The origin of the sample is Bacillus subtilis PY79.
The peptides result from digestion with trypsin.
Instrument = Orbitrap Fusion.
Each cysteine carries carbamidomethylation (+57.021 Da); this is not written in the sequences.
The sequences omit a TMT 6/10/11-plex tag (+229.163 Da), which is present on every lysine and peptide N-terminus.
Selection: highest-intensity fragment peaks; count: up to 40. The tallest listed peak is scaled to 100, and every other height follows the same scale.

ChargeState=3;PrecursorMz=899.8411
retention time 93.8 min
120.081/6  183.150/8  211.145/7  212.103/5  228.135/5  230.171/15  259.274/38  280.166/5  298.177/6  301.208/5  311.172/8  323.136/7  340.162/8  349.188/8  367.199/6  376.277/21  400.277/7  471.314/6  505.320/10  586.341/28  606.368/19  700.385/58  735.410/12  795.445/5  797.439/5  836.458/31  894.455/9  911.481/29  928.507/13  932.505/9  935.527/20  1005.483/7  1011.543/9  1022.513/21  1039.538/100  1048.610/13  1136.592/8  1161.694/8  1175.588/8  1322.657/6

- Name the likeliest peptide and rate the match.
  {"AVADNPNQPLSSLLLVTETEK": "high"}

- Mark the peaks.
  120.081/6[n/a]  183.150/8[internal PL-CO]  211.145/7[internal PL]  212.103/5[internal NP]  228.135/5[n/a]  230.171/15[cleaved tag]  259.274/38[n/a]  280.166/5[internal PLS-H2O]  298.177/6[internal PLS]  301.208/5[b1]  311.172/8[n/a]  323.136/7[n/a]  340.162/8[internal PNQ]  349.188/8[n/a]  367.199/6[n/a]  376.277/21[y1]  400.277/7[b2]  471.314/6[b3]  505.320/10[y2]  586.341/28[b4]  606.368/19[y3]  700.385/58[b5]  735.410/12[y4]  795.445/5[n/a]  797.439/5[b6]  836.458/31[y5]  894.455/9[b7-NH3]  911.481/29[b7]  928.507/13[n/a]  932.505/9[n/a]  935.527/20[y6]  1005.483/7[n/a]  1011.543/9[a8]  1022.513/21[b8-NH3]  1039.538/100[b8]  1048.610/13[y7]  1136.592/8[b9]  1161.694/8[y8]  1175.588/8[n/a]  1322.657/6[n/a]

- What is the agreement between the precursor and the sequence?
  With a calculated m/z of 899.8407, the error comes to +0.5 ppm.

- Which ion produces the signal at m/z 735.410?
  The peak at m/z 735.410 belongs to y4, i.e. the last 4 residues (ETEK), charge 1+.

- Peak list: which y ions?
  y1, y2, y3, y4, y5, y6, y7 and y8.